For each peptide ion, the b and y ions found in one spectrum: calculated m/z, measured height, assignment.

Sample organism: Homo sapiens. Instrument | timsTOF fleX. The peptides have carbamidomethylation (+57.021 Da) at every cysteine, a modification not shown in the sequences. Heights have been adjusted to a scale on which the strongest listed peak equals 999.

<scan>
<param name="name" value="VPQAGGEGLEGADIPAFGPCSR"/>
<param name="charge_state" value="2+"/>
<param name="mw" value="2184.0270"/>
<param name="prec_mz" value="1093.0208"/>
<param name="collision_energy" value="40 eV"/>
<Mz>519.234 576.256 639.310 794.361 891.414 938.458 1004.498 1294.627 1546.732</Mz>
<I>224 816 469 999 591 224 754 795 184</I>
<ann>"y4" "y5" "b7" "y7" "y8" "b10" "y9" "b14" "y15"</ann>
</scan>

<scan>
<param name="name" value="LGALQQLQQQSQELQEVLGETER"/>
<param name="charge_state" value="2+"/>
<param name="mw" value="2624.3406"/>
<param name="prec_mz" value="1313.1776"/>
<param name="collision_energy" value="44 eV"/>
<Mz>405.209 591.273 611.351 704.357 852.494 1060.527 1173.611 1323.702</Mz>
<I>469 923 999 666 787 848 333 515</I>
<ann>"y3" "y5" "b6" "y6" "b8" "y9" "y10" "b12"</ann>
</scan>

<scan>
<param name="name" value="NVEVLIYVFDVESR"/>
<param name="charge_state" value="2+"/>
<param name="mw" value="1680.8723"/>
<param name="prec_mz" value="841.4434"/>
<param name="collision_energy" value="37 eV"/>
<Mz>343.161 442.230 490.262 555.314 605.289 668.398 752.357 831.461 851.426 930.529 1014.489 1077.598 1127.573 1240.657 1468.768</Mz>
<I>601 560 133 714 469 887 877 438 571 316 560 357 510 999 92</I>
<ann>"b3" "b4" "y4" "b5" "y5" "b6" "y6" "b7" "y7" "b8" "y8" "b9" "y9" "y10" "y12"</ann>
</scan>

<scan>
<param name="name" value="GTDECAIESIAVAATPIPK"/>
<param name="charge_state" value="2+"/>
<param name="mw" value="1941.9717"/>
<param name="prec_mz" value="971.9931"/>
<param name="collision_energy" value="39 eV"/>
<Mz>274.103 403.146 454.302 555.350 563.177 626.387 634.214 697.424 747.298 796.493 867.530 876.340 963.372 980.614 1067.646 1076.456 1147.494 1196.688 1246.562 1309.773 1317.599 1380.810 1388.636 1540.840</Mz>
<I>968 510 520 926 343 895 479 916 801 999 697 531 229 208 416 677 520 510 479 572 239 406 520 114</I>
<ann>"b3" "b4" "y4" "y5" "b5" "y6" "b6" "y7" "b7" "y8" "y9" "b8" "b9" "y10" "y11" "b10" "b11" "y12" "b12" "y13" "b13" "y14" "b14" "y15"</ann>
</scan>

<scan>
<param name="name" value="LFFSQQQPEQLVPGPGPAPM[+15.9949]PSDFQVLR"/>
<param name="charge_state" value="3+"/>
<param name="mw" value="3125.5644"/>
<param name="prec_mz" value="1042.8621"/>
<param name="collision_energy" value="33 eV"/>
<Mz>603.303 662.398 687.348 751.377 777.425 841.422 879.436 890.956 961.510 1124.575 1233.590 1346.674 1360.179 1373.688 1430.710 1445.742 1681.837</Mz>
<I>591 423 635 204 87 999 350 525 80 379 277 408 510 277 335 306 66</I>
<ann>"y10 2+" "y5" "y12 2+" "b6" "y6" "y16 2+" "b7" "y17 2+" "y8" "y21 2+" "b10" "b11" "y25 2+" "y12" "y13" "b12" "y16"</ann>
</scan>

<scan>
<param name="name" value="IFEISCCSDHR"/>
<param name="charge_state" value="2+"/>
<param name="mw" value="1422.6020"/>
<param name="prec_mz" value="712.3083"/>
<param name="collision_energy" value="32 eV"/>
<Mz>312.178 390.202 514.237 590.318 674.267 834.298 921.330 1034.414 1112.439 1163.457 1310.525</Mz>
<I>960 999 908 818 688 999 571 869 130 260 467</I>
<ann>"y2" "b3" "y4" "b5" "y5" "y6" "y7" "y8" "b9" "y9" "y10"</ann>
</scan>

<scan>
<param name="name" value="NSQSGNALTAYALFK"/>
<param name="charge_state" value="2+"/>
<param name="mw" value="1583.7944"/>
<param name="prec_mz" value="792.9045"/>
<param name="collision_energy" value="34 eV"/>
<Mz>330.141 407.265 417.173 474.194 588.237 641.366 659.274 712.403 813.451 926.535 997.572 1107.506 1111.615 1168.636 1255.668 1291.628</Mz>
<I>524 743 999 585 585 975 487 500 280 524 524 353 682 317 268 524</I>
<ann>"b3" "y3" "b4" "b5" "b6" "y5" "b7" "y6" "y7" "y8" "y9" "b11" "y10" "y11" "y12" "b13"</ann>
</scan>

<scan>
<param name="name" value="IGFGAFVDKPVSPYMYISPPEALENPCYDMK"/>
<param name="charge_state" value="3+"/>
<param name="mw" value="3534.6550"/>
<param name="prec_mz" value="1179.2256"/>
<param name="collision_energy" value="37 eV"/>
<Mz>556.244 692.377 782.345 813.327 825.861 927.370 935.499 943.482 986.997 1035.524 1056.412 1131.620 1148.572 1169.497 1240.632 1301.089 1305.153 1362.175 1563.682</Mz>
<I>640 685 696 415 864 337 326 370 920 528 359 225 584 808 584 382 999 404 101</I>
<ann>"y4" "b7" "y13 2+" "y6" "y14 2+" "y7" "b9" "b17 2+" "b18 2+" "b19 2+" "y8" "b11" "b21 2+" "y9" "b23 2+" "y22 2+" "b24 2+" "b25 2+" "y13"</ann>
</scan>

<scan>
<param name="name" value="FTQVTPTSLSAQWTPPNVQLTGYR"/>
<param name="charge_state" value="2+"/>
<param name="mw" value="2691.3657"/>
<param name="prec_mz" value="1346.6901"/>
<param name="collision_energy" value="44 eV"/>
<Mz>577.298 609.336 737.394 775.398 1133.584 1144.611 1431.738</Mz>
<I>466 360 999 253 373 866 506</I>
<ann>"b5" "y5" "y6" "b7" "b11" "y10" "y12"</ann>
</scan>

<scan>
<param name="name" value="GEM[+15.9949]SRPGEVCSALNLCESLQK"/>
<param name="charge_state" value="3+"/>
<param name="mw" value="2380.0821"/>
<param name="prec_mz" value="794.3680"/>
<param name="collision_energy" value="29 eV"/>
<Mz>388.255 439.226 552.790 560.232 577.240 604.330 639.266 695.808 752.830 764.361 809.372 877.445 902.932 959.425 991.488 1024.499 1098.016 1104.572 1119.456 1262.641 1521.740</Mz>
<I>760 511 545 102 102 375 613 999 307 363 272 636 579 772 659 613 726 102 431 284 352</I>
<ann>"y3" "y7 2+" "y9 2+" "b10 2+" "b5" "y5" "b12 2+" "b13 2+" "b14 2+" "y6" "b15 2+" "y7" "y16 2+" "b9" "y8" "y18 2+" "y19 2+" "y9" "b10" "y11" "y13"</ann>
</scan>